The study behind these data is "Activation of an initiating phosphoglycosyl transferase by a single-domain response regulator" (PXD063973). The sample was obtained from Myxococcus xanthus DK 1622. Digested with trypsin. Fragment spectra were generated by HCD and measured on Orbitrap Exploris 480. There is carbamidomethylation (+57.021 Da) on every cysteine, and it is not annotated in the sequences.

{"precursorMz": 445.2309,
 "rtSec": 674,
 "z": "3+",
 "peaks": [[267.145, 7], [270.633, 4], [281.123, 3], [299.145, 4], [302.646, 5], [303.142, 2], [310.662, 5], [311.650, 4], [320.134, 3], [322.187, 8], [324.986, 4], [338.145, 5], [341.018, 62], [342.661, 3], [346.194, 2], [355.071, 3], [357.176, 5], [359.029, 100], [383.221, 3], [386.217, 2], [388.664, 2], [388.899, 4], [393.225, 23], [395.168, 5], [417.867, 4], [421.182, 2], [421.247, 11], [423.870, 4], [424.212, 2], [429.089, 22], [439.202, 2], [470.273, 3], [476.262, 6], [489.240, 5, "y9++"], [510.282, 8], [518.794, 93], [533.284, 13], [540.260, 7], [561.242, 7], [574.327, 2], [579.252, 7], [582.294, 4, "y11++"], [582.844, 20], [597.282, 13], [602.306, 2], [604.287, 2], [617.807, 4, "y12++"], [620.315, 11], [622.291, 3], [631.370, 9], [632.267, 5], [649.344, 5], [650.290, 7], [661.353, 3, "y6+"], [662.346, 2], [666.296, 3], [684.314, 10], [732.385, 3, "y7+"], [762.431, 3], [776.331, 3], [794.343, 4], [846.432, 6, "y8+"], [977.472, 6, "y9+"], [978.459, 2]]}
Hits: {"VASVMNAEDKAAK": "fairly high"}
Mods: none
Theoretical neutral mass: 1332.6708 Da
Source protein: 3-hydroxyacyl-CoA dehydrogenase (MXAN_5136, Q1D233)
Organism: Myxococcus xanthus
Measured neutral mass: 1332.671 Da
Order taken from the database: S3-V4, E8-K13
Probably co-isolated: AEHGPSASGM[Oxidation]AFR [z=3] - 322.187 is y2+, 338.145 is b3+, 393.225 is y3+, 395.168 is b4+, 540.260 is y4+, 579.252 is b6+, 597.282 is y5+, 650.290 is b7+, 684.314 is y6+, 794.343 is b9+